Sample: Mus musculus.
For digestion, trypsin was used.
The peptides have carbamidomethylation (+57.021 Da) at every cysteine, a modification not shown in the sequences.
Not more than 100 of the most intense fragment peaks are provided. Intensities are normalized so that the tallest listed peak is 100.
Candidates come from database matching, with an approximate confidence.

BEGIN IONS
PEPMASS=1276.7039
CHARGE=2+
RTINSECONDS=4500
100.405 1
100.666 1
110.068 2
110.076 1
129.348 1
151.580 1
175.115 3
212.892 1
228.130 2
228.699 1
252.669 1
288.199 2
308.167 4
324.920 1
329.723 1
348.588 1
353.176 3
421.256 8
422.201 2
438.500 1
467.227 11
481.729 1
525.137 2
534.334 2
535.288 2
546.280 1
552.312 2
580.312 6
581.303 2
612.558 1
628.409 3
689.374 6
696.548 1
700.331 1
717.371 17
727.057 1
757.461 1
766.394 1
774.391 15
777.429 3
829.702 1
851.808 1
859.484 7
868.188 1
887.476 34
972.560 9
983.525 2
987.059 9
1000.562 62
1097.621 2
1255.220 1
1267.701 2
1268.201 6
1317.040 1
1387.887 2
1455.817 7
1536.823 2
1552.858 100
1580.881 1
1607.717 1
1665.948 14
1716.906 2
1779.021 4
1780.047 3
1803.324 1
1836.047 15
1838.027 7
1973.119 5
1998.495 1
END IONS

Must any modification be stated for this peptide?
Yes - cyclisation to pyroglutamate on the N-terminus.

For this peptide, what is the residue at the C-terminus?
Arginine, i.e. R.

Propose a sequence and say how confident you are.
* [-17.0265]-QQLNIHGLLPPCIISQELQVLR: 99%

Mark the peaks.
1552.858 (y(13)); 1000.562 (b(9)); 887.476 (b(8)); 717.371 (b(6)); 774.391 (b(7)); 1836.047 (y(16)); 1665.948 (y(14)); 467.227 (b(4)); 987.059 (y(17)²⁺); 972.560 (y(8)); 421.256 (internal IHGL); 859.484 (a(8)); 1455.817 (y(12)); 689.374 (a(6)); 1268.201 (precursor-NH3²⁺); 580.312 (b(5)); 1973.119 (y(17)); 1779.021 (y(15)); 353.176 (b(3)); 628.409 (y(5)); 983.525 (b(9)-NH3); 1097.621 (b(10)); 1267.701 (precursor-H2O²⁺); 288.199 (y(2)); 1580.881 (b(14)); 757.461 (y(6))